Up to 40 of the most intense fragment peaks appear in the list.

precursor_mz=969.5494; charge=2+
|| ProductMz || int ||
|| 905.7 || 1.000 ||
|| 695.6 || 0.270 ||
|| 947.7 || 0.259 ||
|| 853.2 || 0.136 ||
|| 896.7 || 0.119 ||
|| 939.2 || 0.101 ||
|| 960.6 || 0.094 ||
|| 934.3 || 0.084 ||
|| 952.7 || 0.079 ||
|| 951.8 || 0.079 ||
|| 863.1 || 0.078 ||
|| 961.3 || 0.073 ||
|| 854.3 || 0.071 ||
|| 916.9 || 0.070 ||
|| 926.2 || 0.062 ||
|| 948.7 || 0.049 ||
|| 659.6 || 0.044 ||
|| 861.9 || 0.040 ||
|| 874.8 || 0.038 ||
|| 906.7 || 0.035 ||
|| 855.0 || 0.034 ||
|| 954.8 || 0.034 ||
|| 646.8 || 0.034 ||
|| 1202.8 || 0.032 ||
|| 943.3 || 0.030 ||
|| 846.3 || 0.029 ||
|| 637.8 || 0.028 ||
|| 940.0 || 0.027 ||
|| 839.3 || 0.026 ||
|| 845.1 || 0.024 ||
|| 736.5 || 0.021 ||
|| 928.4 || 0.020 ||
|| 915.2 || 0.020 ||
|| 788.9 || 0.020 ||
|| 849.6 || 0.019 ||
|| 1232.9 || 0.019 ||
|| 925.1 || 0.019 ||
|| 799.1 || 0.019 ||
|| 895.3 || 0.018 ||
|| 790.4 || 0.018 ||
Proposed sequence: VNPVGLRIGVIRDWESK (very strong, 99%)
Modifications: none
Chemical formula: C87H144N26O24
Theoretical neutral mass: 1937.0847 Da
Error: -0.2 ppm
Bonds covered: 6 of 16
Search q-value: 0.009
From protein: Small ribosomal subunit protein uS3 (rpsC, P21465)
Organism: Bacillus subtilis
Assigned peaks:
695.6	b13++
853.2	b15++
896.7	b16++
960.6	precursor-H2O++
863.1	y15++
1202.8	y10
849.6	b8

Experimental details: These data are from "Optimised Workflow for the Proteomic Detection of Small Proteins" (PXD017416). Source organism: Bacillus subtilis subsp. subtilis str. 168. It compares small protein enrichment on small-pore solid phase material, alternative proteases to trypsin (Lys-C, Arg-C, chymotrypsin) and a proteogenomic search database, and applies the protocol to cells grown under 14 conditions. Sample conditions: strain: 168 trp+; material: cells; extract: Lys-C digest; method: LTQ Orbitrap Elite, CID. Proteolytic enzyme: trypsin. Fragmentation = CID. MS2 resolution: low (0.5 m/z tolerance).